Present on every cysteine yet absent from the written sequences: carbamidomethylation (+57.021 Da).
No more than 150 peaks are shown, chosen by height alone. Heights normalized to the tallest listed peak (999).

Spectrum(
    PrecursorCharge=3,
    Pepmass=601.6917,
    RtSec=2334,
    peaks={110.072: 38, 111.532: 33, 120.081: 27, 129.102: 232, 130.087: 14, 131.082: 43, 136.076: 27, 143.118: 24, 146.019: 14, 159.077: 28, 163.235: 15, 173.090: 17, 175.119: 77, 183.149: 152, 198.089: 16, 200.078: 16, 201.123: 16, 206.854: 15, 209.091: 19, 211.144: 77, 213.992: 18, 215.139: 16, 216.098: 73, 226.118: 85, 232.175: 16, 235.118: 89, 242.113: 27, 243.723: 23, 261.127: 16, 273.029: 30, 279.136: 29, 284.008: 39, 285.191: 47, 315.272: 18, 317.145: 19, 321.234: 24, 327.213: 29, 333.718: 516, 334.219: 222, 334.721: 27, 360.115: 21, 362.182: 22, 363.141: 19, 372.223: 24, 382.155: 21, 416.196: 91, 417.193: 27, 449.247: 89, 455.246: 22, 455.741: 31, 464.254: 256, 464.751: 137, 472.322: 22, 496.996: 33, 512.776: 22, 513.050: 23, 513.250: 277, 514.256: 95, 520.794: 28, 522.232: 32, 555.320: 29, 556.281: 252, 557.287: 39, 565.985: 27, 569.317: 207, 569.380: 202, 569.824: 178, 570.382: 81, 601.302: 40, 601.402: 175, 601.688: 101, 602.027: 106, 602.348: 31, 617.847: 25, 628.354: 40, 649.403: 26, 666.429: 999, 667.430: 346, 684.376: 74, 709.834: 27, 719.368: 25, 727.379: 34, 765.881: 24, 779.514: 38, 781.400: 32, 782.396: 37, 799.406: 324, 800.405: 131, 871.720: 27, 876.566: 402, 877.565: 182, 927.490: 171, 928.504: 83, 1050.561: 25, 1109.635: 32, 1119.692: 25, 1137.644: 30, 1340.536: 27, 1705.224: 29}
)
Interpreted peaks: 175.12 [y1], 472.32 [y4], 569.38 [y5], 285.19 [y5^2], 666.43 [y6], 333.72 [y6^2], 779.51 [y7], 876.57 [y8], 1119.69 [y10], 327.21 [b3], 556.28 [b5], 684.38 [b6], 799.41 [b7], 927.49 [b8], 464.25 [b8^2], 512.78 [b9^2], 1137.64 [b10], 569.32 [b10^2], 617.85 [b11^2], 649.40 [y6-17], 781.40 [b7-18], 455.25 [b8-18^2], 455.74 [b8-17^2], 143.12 [a2], 1109.64 [a10], 601.69 [prec^3], 183.15 [internal PL-28], 211.14 [internal PL], 372.22 [internal KDK], 334.22 [y6^2+i], 334.72 [y6^2+2i], 557.29 [b5+i], 569.82 [b10^2+i], 570.38 [y5+i], 602.03 [prec^3+i], 667.43 [y6+i], 800.41 [b7+i], 877.57 [y8+i]
Peptide matches:
1. GLRNDKDKPLPPLLAR 99%
PTMs: none | Calculated mass: 1802.0527 Da | Precursor error: +0.3 ppm | Bonds covered: 10 of 15 | Protein's organism: Homo sapiens | Stretches of unproven order: G1-R3, N4-D5, L13-A15

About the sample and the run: The sample is from Homo sapiens. Digestion of the proteins employed trypsin. The method of fragmentation was HCD.